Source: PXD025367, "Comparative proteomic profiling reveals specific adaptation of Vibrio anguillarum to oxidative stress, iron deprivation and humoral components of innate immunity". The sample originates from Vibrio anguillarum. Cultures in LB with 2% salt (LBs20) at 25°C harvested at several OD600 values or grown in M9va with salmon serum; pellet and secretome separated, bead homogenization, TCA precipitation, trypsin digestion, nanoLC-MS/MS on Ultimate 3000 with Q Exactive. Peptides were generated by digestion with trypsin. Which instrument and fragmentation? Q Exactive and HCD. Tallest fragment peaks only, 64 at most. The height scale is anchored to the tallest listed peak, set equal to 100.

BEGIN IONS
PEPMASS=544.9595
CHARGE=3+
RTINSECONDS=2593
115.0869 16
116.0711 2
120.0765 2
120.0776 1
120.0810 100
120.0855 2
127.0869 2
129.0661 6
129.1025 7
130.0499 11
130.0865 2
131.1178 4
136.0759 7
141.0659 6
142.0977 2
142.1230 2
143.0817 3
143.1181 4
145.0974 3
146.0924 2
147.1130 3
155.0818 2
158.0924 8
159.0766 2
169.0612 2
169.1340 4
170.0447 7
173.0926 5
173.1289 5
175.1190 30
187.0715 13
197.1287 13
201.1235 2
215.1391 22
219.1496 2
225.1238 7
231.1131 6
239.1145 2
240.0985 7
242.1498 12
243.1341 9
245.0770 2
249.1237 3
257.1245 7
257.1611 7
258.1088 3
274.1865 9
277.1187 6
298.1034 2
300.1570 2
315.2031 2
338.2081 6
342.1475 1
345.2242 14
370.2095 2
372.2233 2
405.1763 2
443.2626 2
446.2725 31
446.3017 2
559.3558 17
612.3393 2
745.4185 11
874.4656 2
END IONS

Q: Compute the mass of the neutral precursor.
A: The m/z less the proton mass (1.00728), all multiplied by 3, is 1631.857 Da.

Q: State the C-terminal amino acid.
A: Residue: arginine (R).

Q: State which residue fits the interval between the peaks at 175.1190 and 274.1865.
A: They sit 99.0675 apart, and that matches valine (V) (residue mass 99.0684).

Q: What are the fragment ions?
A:
175.1190: y1
274.1865: y2
345.2242: y3
446.2725: y4
559.3558: y5
745.4185: y7
874.4656: y8
243.1341: b2
612.3393: b5
158.0924: y1-NH3
257.1611: y2-NH3
225.1238: b2-H2O
338.2081: b3-H2O
215.1391: a2
145.0974: internal TA-CO
155.0818: internal TA-H2O
159.0766: internal EG-CO
169.0612: internal EG-H2O
173.0926: internal TA
187.0715: internal EG
242.1498: internal LQ
249.1237: internal FE-CO
257.1245: internal QQ
277.1187: internal FE
300.1570: internal GEL
370.2095: internal LQQ
405.1763: internal QFE
120.0810: imm F

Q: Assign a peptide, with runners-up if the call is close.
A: ELLQQFEGELTAVR
Est. probability: 99%

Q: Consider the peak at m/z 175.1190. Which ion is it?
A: m/z 175.1190: y1, the last residue (R), charge 1+.